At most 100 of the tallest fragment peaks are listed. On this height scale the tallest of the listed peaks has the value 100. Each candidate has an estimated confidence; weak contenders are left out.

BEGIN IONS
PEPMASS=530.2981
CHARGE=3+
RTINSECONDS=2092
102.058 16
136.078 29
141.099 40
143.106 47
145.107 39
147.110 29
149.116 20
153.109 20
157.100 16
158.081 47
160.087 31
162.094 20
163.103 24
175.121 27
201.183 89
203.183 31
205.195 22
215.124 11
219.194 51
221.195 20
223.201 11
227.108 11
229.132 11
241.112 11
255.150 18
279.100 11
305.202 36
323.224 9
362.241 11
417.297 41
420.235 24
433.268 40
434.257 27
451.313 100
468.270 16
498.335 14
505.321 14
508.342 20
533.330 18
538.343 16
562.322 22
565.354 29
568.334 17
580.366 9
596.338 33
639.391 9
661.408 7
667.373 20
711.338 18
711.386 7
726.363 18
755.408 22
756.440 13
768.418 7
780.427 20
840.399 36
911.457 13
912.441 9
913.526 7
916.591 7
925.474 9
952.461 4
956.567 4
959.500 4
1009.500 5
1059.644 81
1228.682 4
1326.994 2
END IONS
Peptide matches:
- (itraq8)-QYDEALNK(itraq8), 98%
Molecular formula: C56[13C]14H113N17[15N]2O22; Mass error: +0.4 ppm; Explained intensity: 20%; Cleavages seen: 6 of 7; Source protein: DNA-dependent protein kinase catalytic subunit (PRKDC, P78527); Protein positions: 2971-2978; Precursor neutral mass: 1587.872 Da; Residues the ladder does not order: D3-E4
Marked peaks:
y(1)	451.313
y(2)	565.354
b(1)	433.268
b(2)	596.338
b(4)	840.399
b(5)	911.457
y(3)-17	661.408
a(2)	568.334
imm. Y	136.078

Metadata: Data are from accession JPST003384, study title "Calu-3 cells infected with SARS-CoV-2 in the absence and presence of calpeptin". Material from Homo sapiens was analysed. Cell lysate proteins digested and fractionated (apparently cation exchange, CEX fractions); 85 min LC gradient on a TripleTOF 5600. Sample conditions: strain: Calu-3; material: cells. Protein cleavage by trypsin. Note that the instrument was TripleTOF 5600.